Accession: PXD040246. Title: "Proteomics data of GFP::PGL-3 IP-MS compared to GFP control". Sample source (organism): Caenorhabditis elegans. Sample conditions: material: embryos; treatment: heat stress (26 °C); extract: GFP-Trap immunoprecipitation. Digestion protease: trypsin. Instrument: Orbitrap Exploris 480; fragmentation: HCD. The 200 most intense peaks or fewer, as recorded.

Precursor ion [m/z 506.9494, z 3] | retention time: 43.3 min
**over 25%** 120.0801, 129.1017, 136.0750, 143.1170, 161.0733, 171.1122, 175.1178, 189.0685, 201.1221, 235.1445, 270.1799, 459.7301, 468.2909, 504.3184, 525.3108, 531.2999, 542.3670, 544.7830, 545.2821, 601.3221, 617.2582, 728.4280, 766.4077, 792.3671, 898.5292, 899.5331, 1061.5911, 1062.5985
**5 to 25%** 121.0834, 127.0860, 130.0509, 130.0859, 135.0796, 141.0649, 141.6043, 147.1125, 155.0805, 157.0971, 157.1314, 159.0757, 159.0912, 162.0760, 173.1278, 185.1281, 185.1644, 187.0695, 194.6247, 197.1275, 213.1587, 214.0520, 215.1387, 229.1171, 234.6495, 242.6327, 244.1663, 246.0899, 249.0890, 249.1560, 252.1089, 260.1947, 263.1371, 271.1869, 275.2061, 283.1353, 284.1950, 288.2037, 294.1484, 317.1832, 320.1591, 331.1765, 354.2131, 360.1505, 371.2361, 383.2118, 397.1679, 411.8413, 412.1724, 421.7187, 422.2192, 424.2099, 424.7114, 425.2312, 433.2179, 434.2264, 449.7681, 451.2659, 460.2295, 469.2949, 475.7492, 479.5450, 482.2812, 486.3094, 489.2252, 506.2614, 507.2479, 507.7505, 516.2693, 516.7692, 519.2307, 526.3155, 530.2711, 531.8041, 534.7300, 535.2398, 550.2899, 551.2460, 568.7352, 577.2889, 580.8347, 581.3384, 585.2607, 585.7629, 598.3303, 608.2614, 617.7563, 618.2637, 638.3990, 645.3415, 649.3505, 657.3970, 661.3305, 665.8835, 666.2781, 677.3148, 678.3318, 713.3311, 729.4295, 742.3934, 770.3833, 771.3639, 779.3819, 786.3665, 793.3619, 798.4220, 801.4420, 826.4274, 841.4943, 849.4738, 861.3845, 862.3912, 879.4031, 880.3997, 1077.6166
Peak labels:
161.0733: a2
898.5292: y9
129.1017: y1-18
728.4280: y7
136.0750: imm Y
1061.5911: y10
542.3670: y5
1062.5985: y10 13C
189.0685: b2
899.5331: y9 13C
531.2999: y10^2
270.1799: int GIV
147.1125: y1
130.0859: y1-17
580.8347: y11^2
729.4295: y7 13C
581.3384: y11^2 13C
665.8835: y13^2
320.1591: int VYG
657.3970: y6
246.0899: b3
531.8041: y10^2 13C
449.7681: y9^2
841.4943: y8
678.3318: b7
275.2061: y2
162.0760: a2 13C
Shortlist:
  GMGIVYGLADGPLKK (0.99)
Precursor error: -0.8 ppm | Intensity explained: 28% | Precursor neutral mass: 1517.826 Da | Residues whose order the peaks leave open: G1-M2, G11-L13